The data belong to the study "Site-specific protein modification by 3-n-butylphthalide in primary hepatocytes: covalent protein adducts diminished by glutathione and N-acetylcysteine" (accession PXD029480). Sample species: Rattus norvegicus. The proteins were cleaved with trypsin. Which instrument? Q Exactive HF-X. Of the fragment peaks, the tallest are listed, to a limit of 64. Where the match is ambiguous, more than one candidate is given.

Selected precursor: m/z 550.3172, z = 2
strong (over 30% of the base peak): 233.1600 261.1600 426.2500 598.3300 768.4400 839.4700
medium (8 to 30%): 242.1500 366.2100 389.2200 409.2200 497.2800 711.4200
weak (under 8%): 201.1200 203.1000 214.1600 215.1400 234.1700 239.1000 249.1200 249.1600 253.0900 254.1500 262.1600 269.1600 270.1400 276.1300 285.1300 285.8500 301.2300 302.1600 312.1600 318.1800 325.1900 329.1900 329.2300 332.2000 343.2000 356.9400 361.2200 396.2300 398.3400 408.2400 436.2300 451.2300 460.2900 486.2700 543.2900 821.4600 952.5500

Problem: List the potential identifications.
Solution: FIAGITAPPGR (prob. 99%)

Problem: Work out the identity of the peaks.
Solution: 329.1900 y3 +PGR, 426.2500 y4 +P, 497.2800 y5 +A, 598.3300 y6 +T, 711.4200 y7 +I, 768.4400 y8 +G, 839.4700 y9 +A, 952.5500 y10 +I, 261.1600 b2 +FI, 332.2000 b3 +A, 389.2200 b4 +G, 409.2200 y4-NH3, 821.4600 y9-H2O, 215.1400 internal IT, 242.1500 internal IAG, 343.2000 internal AGIT

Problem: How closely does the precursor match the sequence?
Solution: The theoretical m/z is 550.3166, which gives an error of +1.2 ppm.

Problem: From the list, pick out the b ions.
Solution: b2, b3 and b4.

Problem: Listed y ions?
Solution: y3, y4, y5, y6, y7, y8, y9 and y10.

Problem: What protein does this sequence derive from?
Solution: Succinate--CoA ligase [ADP/GDP-forming] subunit alpha, mitochondrial (Suclg1, P13086), residues 285 to 295.